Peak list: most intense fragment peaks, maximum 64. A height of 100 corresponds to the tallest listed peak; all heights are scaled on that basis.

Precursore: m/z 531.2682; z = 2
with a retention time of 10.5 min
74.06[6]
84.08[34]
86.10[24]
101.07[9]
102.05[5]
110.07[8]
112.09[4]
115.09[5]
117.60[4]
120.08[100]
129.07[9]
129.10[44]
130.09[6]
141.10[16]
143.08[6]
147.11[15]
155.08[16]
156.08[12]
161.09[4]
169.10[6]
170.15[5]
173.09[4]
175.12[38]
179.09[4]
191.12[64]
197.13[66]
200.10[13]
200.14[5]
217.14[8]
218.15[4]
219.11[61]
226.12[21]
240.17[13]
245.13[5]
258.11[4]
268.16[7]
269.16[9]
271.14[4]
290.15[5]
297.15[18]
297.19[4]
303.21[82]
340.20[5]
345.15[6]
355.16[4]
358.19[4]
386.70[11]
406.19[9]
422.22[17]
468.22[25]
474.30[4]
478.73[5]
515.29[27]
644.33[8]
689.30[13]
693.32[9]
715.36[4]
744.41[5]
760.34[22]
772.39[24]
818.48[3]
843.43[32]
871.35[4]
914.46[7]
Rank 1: FAAGAEPDKR
Confidence: near certain, 99%
Modified residues: none; Theoretical neutral mass: 1060.5302 Da; Error: -7.8 ppm; Explained intensity: 56%; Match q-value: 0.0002; Protein: NAD-dependent epimerase/dehydratase (NITMOv2_3409, A0A0K2GFS2); Location: 261-270; Observed mass: 1060.522 Da; Order not fixed by the main ion series: P7-D8
Peak labels:
74.06[6] = ?
84.08[34] = imm(K-NH3)
86.10[24] = ?
101.07[9] = int. AG-CO
102.05[5] = imm(E)
110.07[8] = ?
112.09[4] = imm(R-NH3)
115.09[5] = int. AA-CO
117.60[4] = ?
120.08[100] = imm(F)
129.07[9] = int. AG
129.10[44] = ?
130.09[6] = ?
141.10[16] = ?
143.08[6] = int. AA
147.11[15] = ?
155.08[16] = ?
156.08[12] = ?
161.09[4] = ?
169.10[6] = ?
170.15[5] = ?
173.09[4] = ?
175.12[38] = y1
179.09[4] = ?
191.12[64] = a2
197.13[66] = ?
200.10[13] = int. AAG
200.14[5] = ?
217.14[8] = ?
218.15[4] = ?
219.11[61] = b2
226.12[21] = ?
240.17[13] = ?
245.13[5] = ?
258.11[4] = int. GAE
268.16[7] = ?
269.16[9] = ?
271.14[4] = int. AAGA
290.15[5] = b3
297.15[18] = ?
297.19[4] = ?
303.21[82] = y2
340.20[5] = ?
345.15[6] = ?
355.16[4] = int. GAEP
358.19[4] = y6^2
386.70[11] = y7^2
406.19[9] = ?
422.22[17] = y8^2
468.22[25] = ?
474.30[4] = ?
478.73[5] = ?
515.29[27] = y4
644.33[8] = y5
689.30[13] = ?
693.32[9] = ?
715.36[4] = y6
744.41[5] = ?
760.34[22] = ?
772.39[24] = y7
818.48[3] = ?
843.43[32] = y8
871.35[4] = ?
914.46[7] = y9

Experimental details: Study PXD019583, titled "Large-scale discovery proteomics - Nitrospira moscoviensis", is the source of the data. The sample under study is from Nitrospira moscoviensis. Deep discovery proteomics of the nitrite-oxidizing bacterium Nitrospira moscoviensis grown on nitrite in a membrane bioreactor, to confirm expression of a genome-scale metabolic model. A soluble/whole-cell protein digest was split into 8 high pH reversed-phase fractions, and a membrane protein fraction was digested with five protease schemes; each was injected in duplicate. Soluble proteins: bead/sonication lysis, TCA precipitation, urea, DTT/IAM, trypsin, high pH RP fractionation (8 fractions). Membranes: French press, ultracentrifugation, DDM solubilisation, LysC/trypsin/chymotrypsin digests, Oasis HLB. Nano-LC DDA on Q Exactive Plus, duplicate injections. Sample conditions: run type: fraction series; strain: M-1; genome: NZ_CP011801.1; material: cells; medium: NOB mineral salts medium with nitrite; setting: membrane bioreactor, steady state; extract: soluble protein fraction, high pH reversed-phase fractionated; fraction: high pH fraction 2. The proteins were cleaved with trypsin.